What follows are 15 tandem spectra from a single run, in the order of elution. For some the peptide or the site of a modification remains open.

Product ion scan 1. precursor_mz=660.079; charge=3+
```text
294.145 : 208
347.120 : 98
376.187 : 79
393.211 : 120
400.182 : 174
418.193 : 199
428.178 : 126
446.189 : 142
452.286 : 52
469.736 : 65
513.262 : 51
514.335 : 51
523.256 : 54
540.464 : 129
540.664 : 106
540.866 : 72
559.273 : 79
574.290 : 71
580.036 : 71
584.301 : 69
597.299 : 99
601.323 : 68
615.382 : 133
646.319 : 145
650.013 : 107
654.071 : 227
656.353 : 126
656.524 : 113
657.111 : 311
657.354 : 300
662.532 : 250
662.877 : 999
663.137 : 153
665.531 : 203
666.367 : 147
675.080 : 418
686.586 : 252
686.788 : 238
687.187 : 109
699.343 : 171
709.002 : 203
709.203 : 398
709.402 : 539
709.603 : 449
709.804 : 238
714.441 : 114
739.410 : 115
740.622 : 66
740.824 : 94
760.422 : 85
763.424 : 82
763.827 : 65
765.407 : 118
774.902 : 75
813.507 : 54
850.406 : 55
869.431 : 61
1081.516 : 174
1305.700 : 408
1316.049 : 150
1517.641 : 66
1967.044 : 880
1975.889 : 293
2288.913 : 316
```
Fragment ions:
654.071: precursor-H2O+++
714.441: y13++
760.422: y7
813.507: y15++
452.286: b4
Match: [Gln->pyro-Glu]-QKIVVKVLKAQAQSQKAK
How sure: low, 60%

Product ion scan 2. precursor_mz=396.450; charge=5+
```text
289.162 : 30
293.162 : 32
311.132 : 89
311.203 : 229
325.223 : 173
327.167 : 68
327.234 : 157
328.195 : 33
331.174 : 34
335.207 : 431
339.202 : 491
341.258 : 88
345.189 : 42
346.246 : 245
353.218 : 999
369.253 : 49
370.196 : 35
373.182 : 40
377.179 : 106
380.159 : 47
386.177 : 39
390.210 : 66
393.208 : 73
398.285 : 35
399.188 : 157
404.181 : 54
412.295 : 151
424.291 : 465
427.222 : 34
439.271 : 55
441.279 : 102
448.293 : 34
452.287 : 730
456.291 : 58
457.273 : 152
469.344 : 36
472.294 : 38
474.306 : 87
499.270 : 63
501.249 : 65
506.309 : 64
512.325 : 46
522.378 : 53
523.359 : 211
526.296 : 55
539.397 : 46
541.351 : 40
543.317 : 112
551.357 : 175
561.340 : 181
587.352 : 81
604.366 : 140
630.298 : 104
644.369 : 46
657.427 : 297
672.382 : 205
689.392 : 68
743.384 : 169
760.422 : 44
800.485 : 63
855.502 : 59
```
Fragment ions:
353.218: b3
452.287: b4
424.291: a4
335.207: b3-H2O
346.246: y3
523.359: a5
561.340: y5
551.357: b5
325.223: a3
457.273: y4-NH3
412.295: internal VLKA
543.317: y5-H2O
341.258: internal KIV
474.306: y4
689.392: y6
456.291: y4-H2O
760.422: y7
Match: [Gln->pyro-Glu]-QKIVVKVLKAQAQSQKAK
How sure: high, 90%
Intensity explained: 53%; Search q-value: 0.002

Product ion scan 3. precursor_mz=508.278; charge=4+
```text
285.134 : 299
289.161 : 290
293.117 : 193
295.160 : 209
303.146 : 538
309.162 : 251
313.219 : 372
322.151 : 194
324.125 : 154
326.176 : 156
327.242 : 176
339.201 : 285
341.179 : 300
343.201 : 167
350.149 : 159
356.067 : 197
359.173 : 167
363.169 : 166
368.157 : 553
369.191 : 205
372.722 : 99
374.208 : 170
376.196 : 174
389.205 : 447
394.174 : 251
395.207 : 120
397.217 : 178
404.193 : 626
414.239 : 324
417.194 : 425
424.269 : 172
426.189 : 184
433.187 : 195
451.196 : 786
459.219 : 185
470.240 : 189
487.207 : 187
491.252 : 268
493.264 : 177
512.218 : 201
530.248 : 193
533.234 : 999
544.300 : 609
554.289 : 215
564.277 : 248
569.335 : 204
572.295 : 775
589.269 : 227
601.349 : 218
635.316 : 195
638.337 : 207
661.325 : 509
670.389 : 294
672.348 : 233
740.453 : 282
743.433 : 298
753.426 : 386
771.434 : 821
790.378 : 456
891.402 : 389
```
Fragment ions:
533.234: y4
771.434: b8
404.193: y3
368.157: internal ETH
303.146: y2
661.325: y5
790.378: y6
753.426: b8-H2O
313.219: b3
414.239: b13+++
285.134: y2-H2O
670.389: b7
672.348: y12-NH3++
Match: AKLKGDGTIAAITEKETHF
How sure: high, 90%
Intensity explained: 35%; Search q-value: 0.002

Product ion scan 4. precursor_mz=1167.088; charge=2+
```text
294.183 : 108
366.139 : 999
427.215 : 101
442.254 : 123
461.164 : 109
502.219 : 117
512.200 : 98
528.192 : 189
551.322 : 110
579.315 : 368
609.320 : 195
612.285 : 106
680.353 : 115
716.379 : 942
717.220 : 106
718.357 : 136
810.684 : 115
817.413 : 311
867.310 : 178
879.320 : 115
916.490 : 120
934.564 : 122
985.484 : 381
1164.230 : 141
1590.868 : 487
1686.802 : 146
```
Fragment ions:
716.379: b7
985.484: b10
579.315: b6
817.413: y7
609.320: y5
916.490: y8
680.353: y6
551.322: a6
294.183: y2
Match: VTVAAHHPGDFTPSVHASLDKF
How sure: high, 90%
Intensity explained: 44%; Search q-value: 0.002

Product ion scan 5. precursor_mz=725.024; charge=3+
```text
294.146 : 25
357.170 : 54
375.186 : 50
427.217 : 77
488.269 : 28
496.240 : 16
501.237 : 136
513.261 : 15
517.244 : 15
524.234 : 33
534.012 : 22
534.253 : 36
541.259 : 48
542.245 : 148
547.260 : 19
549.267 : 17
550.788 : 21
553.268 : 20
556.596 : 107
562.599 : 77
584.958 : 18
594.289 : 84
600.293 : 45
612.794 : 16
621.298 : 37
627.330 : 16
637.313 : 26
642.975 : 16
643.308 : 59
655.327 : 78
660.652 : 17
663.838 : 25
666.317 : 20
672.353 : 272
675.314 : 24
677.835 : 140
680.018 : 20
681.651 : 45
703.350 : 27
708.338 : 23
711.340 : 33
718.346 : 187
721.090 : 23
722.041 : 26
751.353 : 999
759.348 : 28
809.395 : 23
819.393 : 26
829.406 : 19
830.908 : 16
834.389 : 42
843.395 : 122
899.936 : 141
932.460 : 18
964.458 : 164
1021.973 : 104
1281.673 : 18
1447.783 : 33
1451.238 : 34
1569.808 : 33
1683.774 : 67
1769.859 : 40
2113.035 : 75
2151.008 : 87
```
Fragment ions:
751.353: b14++
672.353: y6
964.458: b18++
899.936: b17++
677.835: b13++
843.395: b16++
655.327: y6-NH3
427.217: internal PSLE
375.186: y3
541.259: internal PSLEN
834.389: b16-H2O++
621.298: b12++
488.269: y4
819.393: y7
549.267: b10++
Match: SVRRSYSSSSGSLM[Oxidation]PSLENL
How sure: high, 90%
Intensity explained: 52%; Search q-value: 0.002

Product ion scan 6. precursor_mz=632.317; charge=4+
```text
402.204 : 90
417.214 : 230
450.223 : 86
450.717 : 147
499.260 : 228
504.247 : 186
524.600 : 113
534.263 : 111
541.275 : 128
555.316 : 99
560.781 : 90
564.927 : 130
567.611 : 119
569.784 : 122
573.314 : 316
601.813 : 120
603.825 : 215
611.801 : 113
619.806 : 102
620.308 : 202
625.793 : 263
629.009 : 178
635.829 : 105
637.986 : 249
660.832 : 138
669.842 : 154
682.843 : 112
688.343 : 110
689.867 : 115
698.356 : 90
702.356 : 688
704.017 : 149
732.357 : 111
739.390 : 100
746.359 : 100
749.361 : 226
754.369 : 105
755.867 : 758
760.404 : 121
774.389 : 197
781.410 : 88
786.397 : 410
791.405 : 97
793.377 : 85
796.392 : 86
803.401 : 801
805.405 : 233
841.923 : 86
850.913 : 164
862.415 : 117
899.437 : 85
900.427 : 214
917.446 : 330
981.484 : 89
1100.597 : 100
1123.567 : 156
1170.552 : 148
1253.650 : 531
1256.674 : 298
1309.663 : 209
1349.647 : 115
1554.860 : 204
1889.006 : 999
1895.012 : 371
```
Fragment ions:
803.401: y7
755.867: b13++
702.356: y6
917.446: y8
573.314: y5
805.405: b14++
417.214: y4
900.427: y8-NH3
620.308: b10++
504.247: b13+++
669.842: b11++
704.017: b18+++
1170.552: y11-H2O
450.717: y8-NH3++
660.832: b11-H2O++
569.784: b9++
862.415: b15++
611.801: b10-NH3++
534.263: b8++
402.204: y7++
698.356: b12++
560.781: b9-H2O++
450.223: y8-H2O++
796.392: b14-H2O++
899.437: y8-H2O
Match: FIYSHYKQATVGDVNTERPGML
How sure: very high, 99%
Intensity explained: 44%; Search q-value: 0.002

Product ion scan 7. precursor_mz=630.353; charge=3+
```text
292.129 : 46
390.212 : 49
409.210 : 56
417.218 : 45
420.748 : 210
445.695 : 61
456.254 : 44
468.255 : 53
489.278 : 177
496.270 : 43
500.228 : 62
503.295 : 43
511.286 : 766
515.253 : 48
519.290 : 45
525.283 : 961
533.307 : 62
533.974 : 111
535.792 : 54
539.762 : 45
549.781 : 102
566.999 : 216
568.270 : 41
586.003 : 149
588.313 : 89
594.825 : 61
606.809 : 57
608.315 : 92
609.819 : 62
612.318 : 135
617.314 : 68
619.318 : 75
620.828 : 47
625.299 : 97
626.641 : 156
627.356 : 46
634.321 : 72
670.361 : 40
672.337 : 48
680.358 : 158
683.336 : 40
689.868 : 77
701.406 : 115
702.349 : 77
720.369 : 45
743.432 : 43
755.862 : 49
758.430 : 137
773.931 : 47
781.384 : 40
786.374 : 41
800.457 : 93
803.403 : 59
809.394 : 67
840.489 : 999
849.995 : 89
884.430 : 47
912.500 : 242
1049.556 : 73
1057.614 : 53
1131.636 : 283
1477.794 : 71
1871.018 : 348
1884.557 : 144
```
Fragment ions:
840.489: y8
525.283: b10++
912.500: b9
420.748: y8++
489.278: y9++
758.430: b7
701.406: b6
800.457: b15++
849.995: b16++
1049.556: b10
594.825: y12++
743.432: y7
Match: GQFRVIGPGHPIRALVGD
How sure: high, 90%
Intensity explained: 40%; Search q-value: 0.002

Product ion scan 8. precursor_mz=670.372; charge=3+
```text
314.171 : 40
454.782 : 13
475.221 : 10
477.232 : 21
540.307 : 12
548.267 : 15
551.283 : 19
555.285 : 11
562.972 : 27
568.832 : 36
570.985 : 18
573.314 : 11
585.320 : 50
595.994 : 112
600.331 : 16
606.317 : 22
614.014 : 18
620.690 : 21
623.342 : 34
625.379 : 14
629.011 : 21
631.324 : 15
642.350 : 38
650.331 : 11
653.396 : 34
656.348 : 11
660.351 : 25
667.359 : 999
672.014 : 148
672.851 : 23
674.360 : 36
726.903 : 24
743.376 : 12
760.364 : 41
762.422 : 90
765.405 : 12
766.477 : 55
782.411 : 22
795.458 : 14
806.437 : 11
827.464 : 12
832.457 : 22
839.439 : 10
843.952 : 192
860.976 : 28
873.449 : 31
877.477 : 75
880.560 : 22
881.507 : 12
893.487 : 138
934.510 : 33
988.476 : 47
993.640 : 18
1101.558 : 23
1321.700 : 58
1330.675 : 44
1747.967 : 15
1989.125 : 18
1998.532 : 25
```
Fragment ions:
877.477: y15++
585.320: y15+++
988.476: y8
760.364: y6
568.832: b11++
873.449: y7
1101.558: y9
551.283: y9++
631.324: y5
625.379: b12++
454.782: b9++
475.221: y4
Match: AAIPKDKAILDIERPDLM
How sure: high, 90%
Intensity explained: 13%; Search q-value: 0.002

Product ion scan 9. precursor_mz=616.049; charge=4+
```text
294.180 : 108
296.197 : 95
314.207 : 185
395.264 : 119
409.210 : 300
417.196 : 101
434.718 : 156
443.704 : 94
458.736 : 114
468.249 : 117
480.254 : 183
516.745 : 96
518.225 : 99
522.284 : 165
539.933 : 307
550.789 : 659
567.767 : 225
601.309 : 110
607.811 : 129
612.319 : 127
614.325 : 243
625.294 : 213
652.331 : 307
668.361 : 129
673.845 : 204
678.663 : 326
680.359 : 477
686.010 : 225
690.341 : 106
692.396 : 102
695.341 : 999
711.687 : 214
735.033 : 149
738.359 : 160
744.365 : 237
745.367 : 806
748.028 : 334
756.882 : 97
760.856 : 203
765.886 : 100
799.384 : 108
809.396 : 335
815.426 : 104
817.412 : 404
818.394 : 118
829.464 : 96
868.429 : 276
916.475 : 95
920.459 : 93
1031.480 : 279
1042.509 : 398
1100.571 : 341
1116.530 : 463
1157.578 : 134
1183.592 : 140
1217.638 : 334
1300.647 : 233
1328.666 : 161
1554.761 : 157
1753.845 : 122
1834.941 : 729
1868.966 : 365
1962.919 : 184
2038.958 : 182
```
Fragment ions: no ion series assigned
Match: no reliable match

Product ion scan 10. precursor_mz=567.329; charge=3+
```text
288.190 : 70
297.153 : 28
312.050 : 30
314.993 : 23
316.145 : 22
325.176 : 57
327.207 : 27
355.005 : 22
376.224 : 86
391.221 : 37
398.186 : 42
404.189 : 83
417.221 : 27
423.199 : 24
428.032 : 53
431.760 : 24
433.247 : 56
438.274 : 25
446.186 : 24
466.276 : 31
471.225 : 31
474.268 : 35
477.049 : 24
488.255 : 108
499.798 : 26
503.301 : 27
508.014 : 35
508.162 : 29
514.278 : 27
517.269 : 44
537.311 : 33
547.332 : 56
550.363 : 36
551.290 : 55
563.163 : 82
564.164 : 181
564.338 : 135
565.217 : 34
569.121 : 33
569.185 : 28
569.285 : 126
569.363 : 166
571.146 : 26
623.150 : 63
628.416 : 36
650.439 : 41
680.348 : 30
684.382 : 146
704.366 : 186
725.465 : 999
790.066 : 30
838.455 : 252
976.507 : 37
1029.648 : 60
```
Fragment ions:
725.465: y7
838.455: b8
684.382: b6
488.255: b9++
288.190: y3
398.186: b3-NH3
391.221: b7++
628.416: y6
537.311: y11++
514.278: b4
431.760: y8++
Match: [Gln->pyro-Glu]-QFRVIGPGHPIRALVG
How sure: very high, 99%
Intensity explained: 44%; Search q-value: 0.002

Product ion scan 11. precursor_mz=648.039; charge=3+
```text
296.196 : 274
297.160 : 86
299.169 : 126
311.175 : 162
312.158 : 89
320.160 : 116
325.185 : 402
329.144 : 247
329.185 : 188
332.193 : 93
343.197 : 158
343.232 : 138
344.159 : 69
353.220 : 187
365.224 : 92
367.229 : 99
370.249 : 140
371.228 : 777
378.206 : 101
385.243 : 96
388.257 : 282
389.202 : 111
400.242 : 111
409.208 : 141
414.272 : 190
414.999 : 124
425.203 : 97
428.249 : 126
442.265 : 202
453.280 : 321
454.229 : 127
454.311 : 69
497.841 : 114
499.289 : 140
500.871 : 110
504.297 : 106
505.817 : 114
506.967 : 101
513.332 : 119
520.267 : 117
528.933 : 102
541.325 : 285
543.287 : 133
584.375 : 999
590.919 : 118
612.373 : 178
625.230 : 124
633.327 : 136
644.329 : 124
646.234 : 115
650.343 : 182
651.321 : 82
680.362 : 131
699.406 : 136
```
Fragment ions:
584.375: y5
371.228: b4
325.185: internal PVQ
453.280: internal PVQK
541.325: b6
388.257: y3
442.265: b5
414.272: a5
353.220: b4-H2O
612.373: b7
343.197: internal TAVA
343.232: a4
699.406: y6
Match: IGVTAVAFNKELDPVQKL
How sure: high, 90%
Intensity explained: 46%; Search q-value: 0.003

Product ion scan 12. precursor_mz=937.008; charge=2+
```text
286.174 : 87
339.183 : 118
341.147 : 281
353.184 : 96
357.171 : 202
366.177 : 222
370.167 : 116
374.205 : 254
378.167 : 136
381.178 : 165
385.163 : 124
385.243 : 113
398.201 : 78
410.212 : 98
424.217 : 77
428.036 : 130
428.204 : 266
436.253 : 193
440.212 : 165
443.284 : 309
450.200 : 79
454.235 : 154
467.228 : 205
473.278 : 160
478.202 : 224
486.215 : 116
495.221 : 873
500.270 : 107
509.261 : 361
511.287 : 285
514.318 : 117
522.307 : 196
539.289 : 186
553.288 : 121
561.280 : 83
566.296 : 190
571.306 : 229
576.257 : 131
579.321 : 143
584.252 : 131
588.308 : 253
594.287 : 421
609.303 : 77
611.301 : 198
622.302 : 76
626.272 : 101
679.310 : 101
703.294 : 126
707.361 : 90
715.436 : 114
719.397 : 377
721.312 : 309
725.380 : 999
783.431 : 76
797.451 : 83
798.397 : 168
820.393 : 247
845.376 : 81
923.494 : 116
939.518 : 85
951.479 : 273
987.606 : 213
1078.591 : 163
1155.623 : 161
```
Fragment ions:
719.397: y6
509.261: y4
511.287: b6
398.201: b5
783.431: b9
Match: AGPTALGSKGGSGLPIYVDL
How sure: low, 60%

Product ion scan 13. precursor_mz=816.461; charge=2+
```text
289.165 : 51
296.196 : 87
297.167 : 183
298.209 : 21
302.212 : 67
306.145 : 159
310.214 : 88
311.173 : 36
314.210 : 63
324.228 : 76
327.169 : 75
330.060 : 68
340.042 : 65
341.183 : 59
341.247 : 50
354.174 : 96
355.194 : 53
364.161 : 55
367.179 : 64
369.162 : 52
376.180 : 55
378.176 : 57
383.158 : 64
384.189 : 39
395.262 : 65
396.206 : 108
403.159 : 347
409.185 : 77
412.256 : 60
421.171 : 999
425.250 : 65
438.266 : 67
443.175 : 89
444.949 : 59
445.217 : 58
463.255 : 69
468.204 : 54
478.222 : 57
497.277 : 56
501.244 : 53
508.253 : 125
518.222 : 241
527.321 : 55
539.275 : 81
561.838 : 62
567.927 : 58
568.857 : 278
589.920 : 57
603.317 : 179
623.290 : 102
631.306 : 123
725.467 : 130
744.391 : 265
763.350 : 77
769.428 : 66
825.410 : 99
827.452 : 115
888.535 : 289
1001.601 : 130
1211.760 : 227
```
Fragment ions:
421.171: b4
403.159: b4-H2O
888.535: y8
744.391: b7
518.222: b5
1211.760: y11
603.317: a6
306.145: b3
725.467: y7
1001.601: y9
631.306: b6
324.228: internal PIL
302.212: y3
Match: FASDPILYRPVAVAL
How sure: very high, 99%
Intensity explained: 48%; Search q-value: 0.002

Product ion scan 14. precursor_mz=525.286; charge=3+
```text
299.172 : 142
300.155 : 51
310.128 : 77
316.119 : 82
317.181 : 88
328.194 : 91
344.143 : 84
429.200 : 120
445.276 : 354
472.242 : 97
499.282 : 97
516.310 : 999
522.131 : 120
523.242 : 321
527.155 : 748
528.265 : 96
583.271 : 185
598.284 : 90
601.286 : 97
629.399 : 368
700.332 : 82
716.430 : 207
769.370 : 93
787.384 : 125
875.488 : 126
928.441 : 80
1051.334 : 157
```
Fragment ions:
516.310: y5
629.399: y6
445.276: y4
716.430: y7
583.271: b6-H2O
299.172: y3-H2O
787.384: b8
429.200: internal LADE
499.282: y5-NH3
601.286: b6
472.242: b5
769.370: b8-H2O
317.181: y3
344.143: internal DEV
300.155: y3-NH3
Match: ATLADEVSASLAKQGL
How sure: very high, 99%
Intensity explained: 60%; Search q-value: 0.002

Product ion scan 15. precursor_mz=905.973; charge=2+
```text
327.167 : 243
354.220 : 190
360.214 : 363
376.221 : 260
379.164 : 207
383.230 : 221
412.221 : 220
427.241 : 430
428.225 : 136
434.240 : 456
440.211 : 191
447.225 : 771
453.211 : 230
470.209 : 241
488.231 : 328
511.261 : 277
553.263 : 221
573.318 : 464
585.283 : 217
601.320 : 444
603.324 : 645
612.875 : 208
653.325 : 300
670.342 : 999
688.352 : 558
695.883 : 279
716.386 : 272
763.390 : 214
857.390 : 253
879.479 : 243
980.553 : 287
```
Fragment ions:
670.342: b7-H2O
447.225: y4
603.324: y5
688.352: b7
601.320: b6
488.231: b5
879.479: y7
Match: PTTTSLSPFYLRPPSF
How sure: high, 90%
Intensity explained: 38%; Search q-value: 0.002

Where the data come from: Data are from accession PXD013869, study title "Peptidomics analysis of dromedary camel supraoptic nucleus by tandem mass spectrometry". This one is from Camelus dromedarius. Seasonal peptidomics of the dromedary camel supraoptic nucleus, part of a study linking hypothalamo-neurohypophyseal system adaptation to summer dehydration. Tissue extracts from summer (n=3) and winter (n=4) animals were pooled by season, fractionated by HPLC, and peptide-containing fractions were characterized by LC-MS/MS for qualitative comparison. Supraoptic nucleus extracted in aqueous 2,5-dihydroxybenzoic acid; extracts pooled by season, fractionated on C18 HPLC (HFBA) every 2 min; selected fractions analysed by nano-LC (PepMap C18, formic acid/acetonitrile) MS/MS on Bruker Impact HD with CaptiveSpray. Experimental condition: run type: fraction series; material: supraoptic nucleus; setting: winter; extract: aqueous 2,5-dihydroxybenzoic acid extract, C18 HPLC fraction. There was no protease digestion in this experiment. Which instrument? impact HD.